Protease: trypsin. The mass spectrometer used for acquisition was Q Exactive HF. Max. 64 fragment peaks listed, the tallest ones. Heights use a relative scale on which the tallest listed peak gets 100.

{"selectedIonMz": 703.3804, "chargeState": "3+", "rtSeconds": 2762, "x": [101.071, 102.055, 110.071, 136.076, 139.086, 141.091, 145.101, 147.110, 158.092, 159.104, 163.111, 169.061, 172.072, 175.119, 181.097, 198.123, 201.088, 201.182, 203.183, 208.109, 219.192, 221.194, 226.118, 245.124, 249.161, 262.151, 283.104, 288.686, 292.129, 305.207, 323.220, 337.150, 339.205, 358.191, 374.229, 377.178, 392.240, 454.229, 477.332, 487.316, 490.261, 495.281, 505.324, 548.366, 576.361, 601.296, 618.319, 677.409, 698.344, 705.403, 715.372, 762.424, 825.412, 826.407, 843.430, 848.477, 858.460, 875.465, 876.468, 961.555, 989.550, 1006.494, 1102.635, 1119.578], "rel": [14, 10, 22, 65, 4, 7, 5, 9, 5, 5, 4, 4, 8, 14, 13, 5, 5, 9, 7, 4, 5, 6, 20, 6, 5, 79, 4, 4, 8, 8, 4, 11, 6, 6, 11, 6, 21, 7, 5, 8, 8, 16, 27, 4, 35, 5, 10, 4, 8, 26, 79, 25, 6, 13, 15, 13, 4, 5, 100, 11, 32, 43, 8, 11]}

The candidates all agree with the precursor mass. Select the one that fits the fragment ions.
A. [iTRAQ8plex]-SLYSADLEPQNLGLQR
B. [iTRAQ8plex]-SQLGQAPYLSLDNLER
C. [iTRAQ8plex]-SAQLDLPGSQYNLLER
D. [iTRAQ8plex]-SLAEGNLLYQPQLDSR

D, namely [iTRAQ8plex]-SLAEGNLLYQPQLDSR. Count of matched b and y ions: 3 for A, 2 for B, 2 for C and 18 for D.

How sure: 0.99
Explained peaks:
* 175.119 = y1
* 262.151 = y2
* 377.178 = y3
* 490.261 = y4
* 618.319 = y5
* 715.372 = y6
* 358.191 = y6++
* 843.430 = y7
* 1006.494 = y8
* 1119.578 = y9
* 392.240 = b1
* 505.324 = b2
* 576.361 = b3
* 705.403 = b4
* 762.424 = b5
* 876.468 = b6
* 989.550 = b7
* 1102.635 = b8
* 158.092 = y1-NH3
* 245.124 = y2-NH3
* 601.296 = y5-NH3
* 698.344 = y6-NH3
* 825.412 = y7-H2O
* 826.407 = y7-NH3
* 487.316 = b2-H2O
* 858.460 = b6-H2O
* 477.332 = a2
* 548.366 = a3
* 677.409 = a4
* 848.477 = a6
* 961.555 = a7
* 172.072 = int GN
* 198.123 = int QP-CO
* 201.088 = int AE
* 226.118 = int QP
* 292.129 = int YQ
* 454.229 = int PQLD
* 101.071 = Imm-Q
* 102.055 = Imm-E
* 136.076 = Imm-Y